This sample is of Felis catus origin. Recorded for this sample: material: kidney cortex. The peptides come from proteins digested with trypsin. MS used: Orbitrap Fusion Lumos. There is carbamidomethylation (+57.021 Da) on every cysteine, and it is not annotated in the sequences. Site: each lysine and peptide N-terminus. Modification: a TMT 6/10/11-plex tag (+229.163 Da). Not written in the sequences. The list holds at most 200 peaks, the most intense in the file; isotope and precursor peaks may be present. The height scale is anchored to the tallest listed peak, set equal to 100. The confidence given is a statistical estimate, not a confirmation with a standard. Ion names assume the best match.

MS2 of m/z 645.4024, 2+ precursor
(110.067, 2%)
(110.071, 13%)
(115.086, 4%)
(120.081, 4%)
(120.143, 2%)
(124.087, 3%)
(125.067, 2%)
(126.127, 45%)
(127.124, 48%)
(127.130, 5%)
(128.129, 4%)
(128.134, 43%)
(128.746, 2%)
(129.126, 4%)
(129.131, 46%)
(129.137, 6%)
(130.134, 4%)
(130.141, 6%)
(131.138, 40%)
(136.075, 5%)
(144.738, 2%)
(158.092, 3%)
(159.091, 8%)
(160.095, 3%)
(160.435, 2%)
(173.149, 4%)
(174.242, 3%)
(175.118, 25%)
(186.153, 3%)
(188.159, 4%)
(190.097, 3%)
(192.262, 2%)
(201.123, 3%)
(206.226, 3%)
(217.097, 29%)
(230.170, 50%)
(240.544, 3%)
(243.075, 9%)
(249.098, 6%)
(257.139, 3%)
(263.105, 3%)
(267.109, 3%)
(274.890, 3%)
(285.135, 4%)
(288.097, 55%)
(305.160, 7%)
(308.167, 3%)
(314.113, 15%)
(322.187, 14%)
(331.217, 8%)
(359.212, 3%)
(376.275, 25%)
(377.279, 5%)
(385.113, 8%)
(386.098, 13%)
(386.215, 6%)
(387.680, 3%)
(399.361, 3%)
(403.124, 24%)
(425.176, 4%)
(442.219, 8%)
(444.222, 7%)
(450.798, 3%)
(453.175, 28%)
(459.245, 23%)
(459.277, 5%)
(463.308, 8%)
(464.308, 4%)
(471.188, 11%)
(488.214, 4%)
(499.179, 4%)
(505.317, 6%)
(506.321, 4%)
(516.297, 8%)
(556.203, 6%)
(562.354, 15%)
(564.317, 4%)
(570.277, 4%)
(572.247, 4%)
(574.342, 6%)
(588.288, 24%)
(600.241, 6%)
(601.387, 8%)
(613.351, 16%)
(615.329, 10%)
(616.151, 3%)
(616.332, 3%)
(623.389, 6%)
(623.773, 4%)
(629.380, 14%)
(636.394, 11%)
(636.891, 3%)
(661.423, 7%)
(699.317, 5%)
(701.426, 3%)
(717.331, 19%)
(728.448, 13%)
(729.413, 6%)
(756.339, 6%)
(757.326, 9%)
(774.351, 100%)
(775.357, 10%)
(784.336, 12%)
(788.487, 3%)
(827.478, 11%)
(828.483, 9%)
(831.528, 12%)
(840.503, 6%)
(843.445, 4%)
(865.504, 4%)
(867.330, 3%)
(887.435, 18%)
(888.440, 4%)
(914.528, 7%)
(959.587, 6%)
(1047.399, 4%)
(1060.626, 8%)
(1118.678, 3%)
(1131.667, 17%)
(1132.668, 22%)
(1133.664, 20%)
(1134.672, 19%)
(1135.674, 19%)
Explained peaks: 376.28 y1 +K, 562.35 y2 +W, 661.42 y3 +V, 831.53 y5 +GI, 959.59 y6 +Q, 331.22 b1 +T, 459.28 b2 +Q, 516.30 b3 +G, 629.38 b4 +I, 728.45 b5 +V, 914.53 b6 +W, 601.39 a4, 636.39 precursor-H2O(2+), 159.09 imm(W), 230.17 cleaved tag, 126.13 reporter, 127.12 reporter, 127.13 reporter, 128.13 reporter, 128.13 reporter, 129.13 reporter, 129.13 reporter, 129.14 reporter, 130.13 reporter, 130.14 reporter, 131.14 reporter, 377.28 y1 13C, 636.89 precursor-H2O(2+) 13C
Peptide: TQGIVWK
P(correct): 0.90
Close rivals: nothing close
Modified residues: only the fixed ones
Calculated monoisotopic mass: 1288.7909 Da
Intensity explained: 34%
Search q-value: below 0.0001
Protein match: Calpain-2 catalytic subunit (CAPN2, A0ABI7WJN4)
Neutral mass: 1288.790 Da